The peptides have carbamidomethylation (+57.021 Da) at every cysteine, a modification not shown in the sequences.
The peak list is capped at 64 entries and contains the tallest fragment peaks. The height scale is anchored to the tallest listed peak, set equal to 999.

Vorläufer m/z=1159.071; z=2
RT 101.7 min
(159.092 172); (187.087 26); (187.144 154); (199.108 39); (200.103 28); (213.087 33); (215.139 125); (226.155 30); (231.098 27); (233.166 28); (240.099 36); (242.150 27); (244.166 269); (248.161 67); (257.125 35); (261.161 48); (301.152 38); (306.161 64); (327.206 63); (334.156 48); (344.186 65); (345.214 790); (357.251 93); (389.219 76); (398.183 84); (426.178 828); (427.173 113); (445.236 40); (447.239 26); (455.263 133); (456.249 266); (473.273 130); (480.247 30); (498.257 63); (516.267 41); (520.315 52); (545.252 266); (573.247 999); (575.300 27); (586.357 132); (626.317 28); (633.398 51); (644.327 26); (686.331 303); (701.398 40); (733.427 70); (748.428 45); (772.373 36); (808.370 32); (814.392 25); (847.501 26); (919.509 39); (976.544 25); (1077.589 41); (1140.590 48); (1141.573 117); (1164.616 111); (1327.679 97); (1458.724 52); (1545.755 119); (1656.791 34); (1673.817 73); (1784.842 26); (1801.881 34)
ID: TLETAQQSMYSTEVDLYLPK (0.99)
PTMs: none; Theoretical neutral mass: 2316.1195 Da; Bonds covered: 17 of 19
Assigned peaks:
(159.092 172) <unassigned>; (187.087 26) <unassigned>; (187.144 154) <a2>; (199.108 39) <unassigned>; (200.103 28) <unassigned>; (213.087 33) <unassigned>; (215.139 125) <b2>; (226.155 30) <y2-H2O>; (231.098 27) <unassigned>; (233.166 28) <unassigned>; (240.099 36) <unassigned>; (242.150 27) <unassigned>; (244.166 269) <y2>; (248.161 67) <unassigned>; (257.125 35) <unassigned>; (261.161 48) <unassigned>; (301.152 38) <int(TAQ)>; (306.161 64) <unassigned>; (327.206 63) <unassigned>; (334.156 48) <unassigned>; (344.186 65) <b3>; (345.214 790) <unassigned>; (357.251 93) <y3>; (389.219 76) <unassigned>; (398.183 84) <unassigned>; (426.178 828) <unassigned>; (427.173 113) <unassigned>; (445.236 40) <b4>; (447.239 26) <unassigned>; (455.263 133) <unassigned>; (456.249 266) <unassigned>; (473.273 130) <unassigned>; (480.247 30) <unassigned>; (498.257 63) <b5-H2O>; (516.267 41) <b5>; (520.315 52) <y4>; (545.252 266) <unassigned>; (573.247 999) <unassigned>; (575.300 27) <unassigned>; (586.357 132) <unassigned>; (626.317 28) <b6-H2O>; (633.398 51) <y5>; (644.327 26) <b6>; (686.331 303) <unassigned>; (701.398 40) <unassigned>; (733.427 70) <unassigned>; (748.428 45) <y6>; (772.373 36) <unassigned>; (808.370 32) <unassigned>; (814.392 25) <unassigned>; (847.501 26) <y7>; (919.509 39) <unassigned>; (976.544 25) <y8>; (1077.589 41) <y9>; (1140.590 48) <unassigned>; (1141.573 117) <unassigned>; (1164.616 111) <y10>; (1327.679 97) <y11>; (1458.724 52) <y12>; (1545.755 119) <y13>; (1656.791 34) <y14-NH3>; (1673.817 73) <y14>; (1784.842 26) <y15-NH3>; (1801.881 34) <y15>

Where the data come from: Sampled organism(s): Bombyx mori. Experimental condition: material: whole animal; time: egg, freshly laid (white); stage: egg. Cleavage enzyme: trypsin. The peptide ions were fragmented by HCD; the mass spectrometer was Orbitrap Exploris 480.